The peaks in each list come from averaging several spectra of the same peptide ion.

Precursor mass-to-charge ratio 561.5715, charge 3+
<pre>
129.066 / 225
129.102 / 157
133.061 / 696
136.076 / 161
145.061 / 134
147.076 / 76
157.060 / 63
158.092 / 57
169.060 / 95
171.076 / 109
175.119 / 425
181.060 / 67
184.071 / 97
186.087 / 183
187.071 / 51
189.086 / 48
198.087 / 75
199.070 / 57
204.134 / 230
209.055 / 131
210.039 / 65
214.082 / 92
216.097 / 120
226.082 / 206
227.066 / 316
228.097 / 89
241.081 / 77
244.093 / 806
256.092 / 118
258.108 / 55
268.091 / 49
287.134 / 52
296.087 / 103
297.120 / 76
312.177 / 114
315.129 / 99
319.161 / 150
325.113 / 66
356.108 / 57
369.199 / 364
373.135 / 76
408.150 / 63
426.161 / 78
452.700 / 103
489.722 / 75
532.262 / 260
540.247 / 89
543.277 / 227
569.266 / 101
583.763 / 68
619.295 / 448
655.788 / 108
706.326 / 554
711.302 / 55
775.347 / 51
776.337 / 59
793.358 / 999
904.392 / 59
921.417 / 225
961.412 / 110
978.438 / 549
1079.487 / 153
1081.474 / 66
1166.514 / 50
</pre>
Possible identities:
- DQEGSSTGQSSSYGHR (0.99)
Modifications: none; Elemental formula: C65H99N23O30; Calculated mass: 1681.6928 Da; Matched intensity: 70%; Protein match: Hornerin (HRNR, Q86YZ3)
Matched peaks: y1 at 175.119; y2 at 312.177; y3 at 369.199; y4 at 532.262; y5 at 619.295; y6 at 706.326; y7 at 793.358; y8 at 921.417; y9 at 978.438; y9++ at 489.722; y10 at 1079.487; y10++ at 540.247; y11 at 1166.514; y11++ at 583.763; y13++ at 655.788; b2 at 244.093; b3 at 373.135; y1-NH3 at 158.092; y7-H2O at 775.347; y7-NH3 at 776.337; y8-NH3 at 904.392; y8-NH3++ at 452.700; y9-NH3 at 961.412; y14-H2O++ at 711.302; b2-H2O at 226.082; b2-NH3 at 227.066; b3-NH3 at 356.108; a2 at 216.097; int. GS at 145.061; int. EG-H2O at 169.060; int. ST-H2O at 171.076; int. GQ at 186.087; int. EG at 187.071; int. ST at 189.086; int. QE at 258.108; int. TGQ at 287.134; int. QEG-H2O at 297.120; int. QEG at 315.129; Imm-Y at 136.076

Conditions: The sample analysed here came from Homo sapiens. Fragmentation was carried out by HCD.